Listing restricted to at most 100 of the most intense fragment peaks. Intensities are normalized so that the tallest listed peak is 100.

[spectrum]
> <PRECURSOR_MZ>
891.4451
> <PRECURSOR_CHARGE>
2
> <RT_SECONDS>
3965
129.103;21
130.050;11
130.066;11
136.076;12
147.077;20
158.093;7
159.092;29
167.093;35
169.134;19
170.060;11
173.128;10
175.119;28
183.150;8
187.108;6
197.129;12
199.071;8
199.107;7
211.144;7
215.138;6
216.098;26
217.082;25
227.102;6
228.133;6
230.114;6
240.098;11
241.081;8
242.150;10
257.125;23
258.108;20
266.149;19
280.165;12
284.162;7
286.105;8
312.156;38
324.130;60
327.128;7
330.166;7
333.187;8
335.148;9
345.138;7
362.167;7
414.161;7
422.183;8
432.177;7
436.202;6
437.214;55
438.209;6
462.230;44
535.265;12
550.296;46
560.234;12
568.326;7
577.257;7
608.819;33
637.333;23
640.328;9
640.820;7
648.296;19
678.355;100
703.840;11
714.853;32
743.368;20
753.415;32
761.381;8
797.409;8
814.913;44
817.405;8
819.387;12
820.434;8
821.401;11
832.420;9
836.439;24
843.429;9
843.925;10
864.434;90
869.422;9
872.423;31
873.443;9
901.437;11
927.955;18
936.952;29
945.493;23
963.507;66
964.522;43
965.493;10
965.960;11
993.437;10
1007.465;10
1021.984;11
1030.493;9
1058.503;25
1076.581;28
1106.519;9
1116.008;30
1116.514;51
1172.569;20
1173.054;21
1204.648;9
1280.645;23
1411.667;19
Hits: {"[Carbamidomethyl]-HEILQWVLQTDSQQ": "leaning"}
Neutral mass: 1780.876 Da
Fragment annotation: 130.050 is y1-NH3; 147.077 is y1; 159.092 is imm W; 167.093 is a1; 257.125 is y2-H2O; 258.108 is y2-NH3; 324.130 is b2; 345.138 is y3-NH3; 362.167 is y3; 437.214 is b3; 550.296 is b4; 560.234 is y5-H2O; 678.355 is b5; 819.387 is y7; 836.439 is a6; 864.434 is b6; 901.437 is y8-NH3; 945.493 is b7-H2O; 963.507 is b7; 1076.581 is b8; 1204.648 is b9

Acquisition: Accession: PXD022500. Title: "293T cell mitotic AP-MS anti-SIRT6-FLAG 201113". The sample originates from Homo sapiens. Paclitaxel-arrested 293T cells lysed, anti-FLAG immunoprecipitation, SDS-PAGE, in-gel tryptic digestion; nano-LC C18 120 min gradient, Q Exactive HF-X DDA, ion trap CID MS/MS; Sequest HT/Proteome Discoverer and SAINT scoring. Enzyme used for proteolysis: trypsin. Fragmentation was done with HCD.